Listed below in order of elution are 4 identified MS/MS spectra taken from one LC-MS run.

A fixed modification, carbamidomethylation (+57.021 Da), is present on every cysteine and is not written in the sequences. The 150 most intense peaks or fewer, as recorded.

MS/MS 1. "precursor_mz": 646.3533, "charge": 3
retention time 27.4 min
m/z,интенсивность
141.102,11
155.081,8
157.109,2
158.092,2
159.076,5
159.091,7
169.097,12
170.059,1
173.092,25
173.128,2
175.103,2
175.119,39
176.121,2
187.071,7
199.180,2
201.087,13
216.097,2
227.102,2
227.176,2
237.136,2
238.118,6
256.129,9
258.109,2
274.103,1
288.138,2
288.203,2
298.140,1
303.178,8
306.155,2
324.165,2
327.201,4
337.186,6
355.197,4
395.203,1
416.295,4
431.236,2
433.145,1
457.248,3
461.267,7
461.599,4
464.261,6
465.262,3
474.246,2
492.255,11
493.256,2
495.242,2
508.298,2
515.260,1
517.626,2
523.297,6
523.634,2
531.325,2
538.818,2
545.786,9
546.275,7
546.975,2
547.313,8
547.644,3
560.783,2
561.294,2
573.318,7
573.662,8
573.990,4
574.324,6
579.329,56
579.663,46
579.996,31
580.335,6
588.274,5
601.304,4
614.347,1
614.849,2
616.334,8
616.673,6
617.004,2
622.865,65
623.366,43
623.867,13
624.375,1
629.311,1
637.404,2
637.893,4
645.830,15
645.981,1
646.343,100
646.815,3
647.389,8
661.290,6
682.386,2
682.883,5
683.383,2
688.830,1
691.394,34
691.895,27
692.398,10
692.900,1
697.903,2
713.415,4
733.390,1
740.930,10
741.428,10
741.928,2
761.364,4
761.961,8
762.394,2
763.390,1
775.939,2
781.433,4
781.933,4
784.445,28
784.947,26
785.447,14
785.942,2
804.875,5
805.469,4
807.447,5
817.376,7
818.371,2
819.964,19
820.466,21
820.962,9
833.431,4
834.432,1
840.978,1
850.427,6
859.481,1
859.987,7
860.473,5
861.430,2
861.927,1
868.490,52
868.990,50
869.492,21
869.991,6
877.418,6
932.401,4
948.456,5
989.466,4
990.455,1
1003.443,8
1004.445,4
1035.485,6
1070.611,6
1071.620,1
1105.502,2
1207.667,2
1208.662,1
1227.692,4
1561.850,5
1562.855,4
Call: AEPASVHPALRPGLHLDR selected as M+1
Certainty: 99%
PTMs: none; Theoretical neutral mass: 1935.0439 Da
Annotated peaks: int(PA-CO) at 141.102, int(PG) at 155.081, y(1)-H2O at 157.109, y(1)-NH3 at 158.092, int(AS) at 159.076, int(PA) at 169.097, a(2) at 173.092, y(1) at 175.119, y(1) 13C at 176.121, b(2) at 201.087, int(EP) at 227.102, int(VH) at 237.136, int(PAS-H2O) at 238.118, int(PAS) at 256.129, b(3) at 298.140, int(HPA) at 306.155, int(SVH) at 324.165, int(PASV) at 355.197, int(ASVH) at 395.203, int(PASVH) at 492.255, int(PASVH) 13C at 493.256, y(9) 2+ at 538.818, y(15) 3+ at 546.975, y(15) 3+ 13C at 547.313, y(15) 3+ 13C2 at 547.644, y(16) 3+ at 579.329, y(16) 3+ 13C at 579.663, y(16) 3+ 13C2 at 579.996, y(16) 3+ 13C3 at 580.335, y(11)-NH3 2+ at 614.347, y(11)-NH3 2+ 13C at 614.849, y(11) 2+ at 622.865, y(11) 2+ 13C at 623.366, y(11) 2+ 13C2 at 623.867, y(12)-H2O 2+ at 682.386, y(12)-NH3 2+ at 682.883, y(12)-NH3 2+ 13C at 683.383, y(12) 2+ at 691.394, y(12) 2+ 13C at 691.895, y(12) 2+ 13C2 at 692.398, y(12) 2+ 13C3 at 692.900, y(13) 2+ at 740.930, y(13) 2+ 13C at 741.428, y(13) 2+ 13C2 at 741.928, y(14)-NH3 2+ at 775.939, y(14) 2+ at 784.445, y(14) 2+ 13C at 784.947, y(14) 2+ 13C2 at 785.447, y(14) 2+ 13C3 at 785.942, y(7) at 807.447, y(15) 2+ at 819.964, y(15) 2+ 13C at 820.466, y(15) 2+ 13C2 at 820.962, y(16)-H2O 2+ at 859.481, y(16)-H2O 2+ 13C at 859.987, y(16) 2+ at 868.490, y(16) 2+ 13C at 868.990, y(16) 2+ 13C2 at 869.492, y(16) 2+ 13C3 at 869.991, y(11)-NH3 at 1227.692

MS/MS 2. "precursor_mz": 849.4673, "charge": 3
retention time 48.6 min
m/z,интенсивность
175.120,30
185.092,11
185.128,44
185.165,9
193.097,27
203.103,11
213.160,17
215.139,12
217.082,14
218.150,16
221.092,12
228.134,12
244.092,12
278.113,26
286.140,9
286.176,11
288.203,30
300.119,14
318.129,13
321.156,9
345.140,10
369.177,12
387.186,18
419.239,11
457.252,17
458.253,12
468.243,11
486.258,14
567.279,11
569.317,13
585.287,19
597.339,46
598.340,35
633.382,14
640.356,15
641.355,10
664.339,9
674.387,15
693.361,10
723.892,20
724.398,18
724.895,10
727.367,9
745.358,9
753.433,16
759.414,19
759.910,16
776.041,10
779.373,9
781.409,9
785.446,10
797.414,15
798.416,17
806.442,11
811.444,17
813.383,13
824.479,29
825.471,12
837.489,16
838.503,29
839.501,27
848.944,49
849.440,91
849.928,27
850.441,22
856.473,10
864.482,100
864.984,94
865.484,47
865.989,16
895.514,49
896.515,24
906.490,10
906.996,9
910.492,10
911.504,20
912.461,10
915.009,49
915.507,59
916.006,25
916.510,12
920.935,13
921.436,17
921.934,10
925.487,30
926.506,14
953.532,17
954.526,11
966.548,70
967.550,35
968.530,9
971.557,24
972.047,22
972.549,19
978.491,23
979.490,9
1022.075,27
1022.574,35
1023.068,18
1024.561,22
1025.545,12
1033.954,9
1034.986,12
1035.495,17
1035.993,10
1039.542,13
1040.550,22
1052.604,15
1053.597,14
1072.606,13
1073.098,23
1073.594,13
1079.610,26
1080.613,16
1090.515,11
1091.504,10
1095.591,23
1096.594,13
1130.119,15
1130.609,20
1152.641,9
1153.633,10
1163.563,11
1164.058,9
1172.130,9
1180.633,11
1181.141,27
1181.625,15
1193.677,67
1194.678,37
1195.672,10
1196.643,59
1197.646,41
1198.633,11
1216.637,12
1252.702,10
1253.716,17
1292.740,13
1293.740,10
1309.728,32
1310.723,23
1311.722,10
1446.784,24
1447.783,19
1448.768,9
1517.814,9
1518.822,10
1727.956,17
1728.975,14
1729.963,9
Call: IATDTTLTPIAHLTAVNHSVAELR selected as M+2
Certainty: 99%
PTMs: none; Theoretical neutral mass: 2543.3708 Da
Annotated peaks: y(1) at 175.120, b(2) at 185.128, b(3) at 286.176, y(2) at 288.203, int(TDT-H2O) at 300.119, int(TDT) at 318.129, int(SVAE) at 387.186, int(PIAH) at 419.239, b(6)-H2O at 585.287, y(6) at 674.387, y(13) 2+ at 723.892, y(13) 2+ 13C at 724.398, y(13) 2+ 13C2 at 724.895, y(14) 2+ at 759.414, y(14) 2+ 13C at 759.910, y(7) at 811.444, y(16) 2+ at 864.482, y(16) 2+ 13C at 864.984, y(16) 2+ 13C2 at 865.484, y(16) 2+ 13C3 at 865.989, y(17)-NH3 2+ at 906.490, y(17)-NH3 2+ 13C at 906.996, y(17) 2+ at 915.009, y(17) 2+ 13C at 915.507, y(17) 2+ 13C2 at 916.006, y(17) 2+ 13C3 at 916.510, y(8) at 925.487, y(18) 2+ at 971.557, y(19) 2+ at 1022.075, y(19) 2+ 13C at 1022.574, y(19) 2+ 13C2 at 1023.068, y(9) at 1024.561, y(20) 2+ at 1072.606, y(10) at 1095.591, y(10) 13C at 1096.594, y(21) 2+ at 1130.119, y(22)-NH3 2+ at 1172.130, y(22) 2+ at 1180.633, y(22) 2+ 13C at 1181.141, y(11) at 1196.643, y(11) 13C at 1197.646, y(12) at 1309.728, y(12) 13C at 1310.723, y(12) 13C2 at 1311.722, y(13) at 1446.784, y(13) 13C at 1447.783, y(14) at 1517.814, y(14) 13C at 1518.822, y(16) at 1727.956

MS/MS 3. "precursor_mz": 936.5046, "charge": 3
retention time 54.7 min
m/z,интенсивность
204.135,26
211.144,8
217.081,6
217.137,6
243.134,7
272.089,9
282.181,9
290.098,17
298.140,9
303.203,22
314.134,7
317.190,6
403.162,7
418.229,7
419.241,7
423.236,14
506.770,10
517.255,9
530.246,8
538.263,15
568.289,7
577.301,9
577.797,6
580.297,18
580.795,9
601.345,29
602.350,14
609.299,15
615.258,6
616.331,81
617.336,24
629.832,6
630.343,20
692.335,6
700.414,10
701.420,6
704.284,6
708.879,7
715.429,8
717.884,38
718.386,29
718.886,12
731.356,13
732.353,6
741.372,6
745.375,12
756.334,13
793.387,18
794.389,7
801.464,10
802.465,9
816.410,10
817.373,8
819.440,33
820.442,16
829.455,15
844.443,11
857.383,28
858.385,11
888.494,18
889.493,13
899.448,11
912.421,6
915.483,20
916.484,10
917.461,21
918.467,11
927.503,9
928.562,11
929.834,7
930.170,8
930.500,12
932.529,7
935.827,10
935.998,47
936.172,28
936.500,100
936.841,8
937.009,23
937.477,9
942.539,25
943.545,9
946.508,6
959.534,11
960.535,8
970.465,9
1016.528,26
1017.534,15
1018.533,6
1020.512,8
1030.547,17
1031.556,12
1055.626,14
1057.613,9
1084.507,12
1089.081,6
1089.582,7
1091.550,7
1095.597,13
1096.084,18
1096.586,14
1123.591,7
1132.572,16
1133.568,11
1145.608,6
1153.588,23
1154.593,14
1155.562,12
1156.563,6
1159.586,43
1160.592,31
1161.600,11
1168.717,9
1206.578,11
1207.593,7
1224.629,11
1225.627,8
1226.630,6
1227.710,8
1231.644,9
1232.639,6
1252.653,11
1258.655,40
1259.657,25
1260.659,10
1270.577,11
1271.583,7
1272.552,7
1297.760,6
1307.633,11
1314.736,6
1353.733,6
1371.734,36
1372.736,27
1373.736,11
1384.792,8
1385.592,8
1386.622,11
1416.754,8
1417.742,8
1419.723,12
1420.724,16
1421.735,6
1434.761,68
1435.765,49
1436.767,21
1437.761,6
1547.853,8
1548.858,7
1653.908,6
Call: KSTAEIDATLEVIPLAHTALDPTDVGK selected as M+2
Certainty: 99%
PTMs: none; Theoretical neutral mass: 2804.4808 Da
Annotated peaks: y(2) at 204.135, int(IP) at 211.144, int(TD) at 217.081, int(EI) at 243.134, int(PLA) at 282.181, y(3) at 303.203, int(DPT) at 314.134, y(4) at 418.229, int(PLAH) at 419.241, int(LAHT) at 423.236, b(10)-H2O 2+ at 506.770, y(11)-H2O 2+ at 568.289, y(11) 2+ at 577.301, y(11) 2+ 13C at 577.797, b(11) 2+ at 580.297, b(11) 2+ 13C at 580.795, a(6) at 602.350, y(6) at 616.331, y(6) 13C at 617.336, b(12) 2+ at 629.832, b(6) at 630.343, y(14)-H2O 2+ at 708.879, y(14) 2+ at 717.884, y(14) 2+ 13C at 718.386, y(14) 2+ 13C2 at 718.886, y(7) at 731.356, y(7) 13C at 732.353, b(7) at 745.375, b(8) at 816.410, y(8) at 844.443, b(9)-H2O at 899.448, y(9) at 915.483, y(9) 13C at 916.484, b(9) at 917.461, b(9) 13C at 918.467, p-H2O 3+ at 929.834, p-H2O 3+ 13C at 930.170, p-H2O 3+ 13C2 at 930.500, y(10) at 1016.528, y(10) 13C at 1017.534, y(10) 13C2 at 1018.533, b(10) at 1030.547, b(10) 13C at 1031.556, b(21) 2+ at 1095.597, y(11) at 1153.588, y(11) 13C at 1154.593, b(11) at 1159.586, b(11) 13C at 1160.592, b(11) 13C2 at 1161.600, y(12) at 1224.629, y(12) 13C at 1225.627, y(12) 13C2 at 1226.630, b(12) at 1258.655, b(12) 13C at 1259.657, b(12) 13C2 at 1260.659, b(13)-H2O at 1353.733, b(13) at 1371.734, b(13) 13C at 1372.736, b(13) 13C2 at 1373.736, y(14)-H2O at 1416.754, y(14)-NH3 at 1417.742, y(14) at 1434.761, y(14) 13C at 1435.765, y(14) 13C2 at 1436.767, y(14) 13C3 at 1437.761, y(15) at 1547.853, y(15) 13C at 1548.858

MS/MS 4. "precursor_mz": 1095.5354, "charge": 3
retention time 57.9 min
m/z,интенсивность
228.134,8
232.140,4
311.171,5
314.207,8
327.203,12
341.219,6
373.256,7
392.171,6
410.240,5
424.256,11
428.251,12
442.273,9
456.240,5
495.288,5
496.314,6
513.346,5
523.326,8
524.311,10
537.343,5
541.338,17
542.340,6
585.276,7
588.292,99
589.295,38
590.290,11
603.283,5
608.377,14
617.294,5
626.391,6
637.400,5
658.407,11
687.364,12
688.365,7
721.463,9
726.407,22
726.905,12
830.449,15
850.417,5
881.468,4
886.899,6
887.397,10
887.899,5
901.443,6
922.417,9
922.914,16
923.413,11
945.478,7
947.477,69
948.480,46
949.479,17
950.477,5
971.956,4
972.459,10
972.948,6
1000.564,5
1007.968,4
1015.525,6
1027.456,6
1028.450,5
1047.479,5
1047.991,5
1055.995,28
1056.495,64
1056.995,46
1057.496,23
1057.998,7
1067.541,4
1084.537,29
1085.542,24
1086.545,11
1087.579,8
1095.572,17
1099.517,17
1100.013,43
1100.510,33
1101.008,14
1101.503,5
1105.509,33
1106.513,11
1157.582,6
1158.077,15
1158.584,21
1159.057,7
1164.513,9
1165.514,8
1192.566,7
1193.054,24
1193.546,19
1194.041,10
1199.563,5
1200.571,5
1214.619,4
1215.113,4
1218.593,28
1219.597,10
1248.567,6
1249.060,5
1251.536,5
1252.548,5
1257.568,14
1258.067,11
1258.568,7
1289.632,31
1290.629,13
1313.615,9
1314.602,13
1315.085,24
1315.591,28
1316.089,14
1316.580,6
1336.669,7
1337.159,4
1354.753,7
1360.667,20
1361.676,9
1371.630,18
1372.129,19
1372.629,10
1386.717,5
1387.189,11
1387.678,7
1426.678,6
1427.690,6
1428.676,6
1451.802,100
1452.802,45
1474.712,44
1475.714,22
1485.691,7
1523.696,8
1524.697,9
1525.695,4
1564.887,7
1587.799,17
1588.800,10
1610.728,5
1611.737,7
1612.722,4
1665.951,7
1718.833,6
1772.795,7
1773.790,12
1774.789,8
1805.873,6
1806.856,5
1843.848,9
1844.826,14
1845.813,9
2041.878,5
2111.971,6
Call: TLVNLLDEWSPAVAGCEIN(+0.98)DHPYVPVCGR selected as M+2
Certainty: 90%
PTMs: deamidation on N19; Theoretical neutral mass: 3281.5485 Da
Annotated peaks: int(NL) at 228.134, y(2) at 232.140, b(3) at 314.207, int(LVN) at 327.203, int(NLL) at 341.219, y(3) at 392.171, b(4)-H2O at 410.240, b(4) at 428.251, a(5) at 513.346, b(5)-H2O at 523.326, b(5)-NH3 at 524.311, b(5) at 541.338, b(5) 13C at 542.340, y(5) at 588.292, y(5) 13C at 589.295, b(6)-NH3 at 637.400, y(6) at 687.364, y(6) 13C at 688.365, y(7) at 850.417, b(8)-NH3 at 881.468, y(15) 2+ at 887.397, y(15) 2+ 13C at 887.899, y(16) 2+ at 922.914, y(16) 2+ 13C at 923.413, y(8) at 947.477, y(8) 13C at 948.480, y(8) 13C2 at 949.479, y(8) 13C3 at 950.477, y(17) 2+ at 972.459, y(18) 2+ at 1007.968, y(19)-H2O 2+ at 1047.479, y(19) 2+ at 1056.495, y(19) 2+ 13C at 1056.995, y(19) 2+ 13C2 at 1057.496, y(19) 2+ 13C3 at 1057.998, b(9)-NH3 at 1067.541, y(9) at 1084.537, y(9) 13C at 1085.542, y(9) 13C2 at 1086.545, y(20) 2+ at 1100.013, y(20) 2+ 13C at 1100.510, y(20) 2+ 13C2 at 1101.008, y(20) 2+ 13C3 at 1101.503, y(21) 2+ at 1193.054, y(21) 2+ 13C at 1193.546, y(21) 2+ 13C2 at 1194.041, y(10) at 1199.563, y(10) 13C at 1200.571, y(22)-H2O 2+ at 1248.567, y(22)-H2O 2+ 13C at 1249.060, y(22) 2+ at 1257.568, y(22) 2+ 13C at 1258.067, y(22) 2+ 13C2 at 1258.568, b(23)-H2O 2+ at 1289.632, y(11) at 1314.602, y(23) 2+ at 1315.085, y(23) 2+ 13C at 1315.591, y(23) 2+ 13C2 at 1316.089, y(23) 2+ 13C3 at 1316.580, y(24) 2+ at 1371.630, y(24) 2+ 13C at 1372.129, y(24) 2+ 13C2 at 1372.629, y(12) at 1427.690, y(15) at 1773.790, y(15) 13C at 1774.789, y(16) at 1844.826, y(19) at 2111.971

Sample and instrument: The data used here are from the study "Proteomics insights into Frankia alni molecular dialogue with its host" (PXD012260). Sample organism: Frankia alni ACN14a. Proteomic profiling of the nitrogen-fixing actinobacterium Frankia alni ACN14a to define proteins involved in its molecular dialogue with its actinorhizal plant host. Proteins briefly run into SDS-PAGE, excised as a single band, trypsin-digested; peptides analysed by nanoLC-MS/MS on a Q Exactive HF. The sample: strain: ACN14a. The proteins were cleaved with trypsin.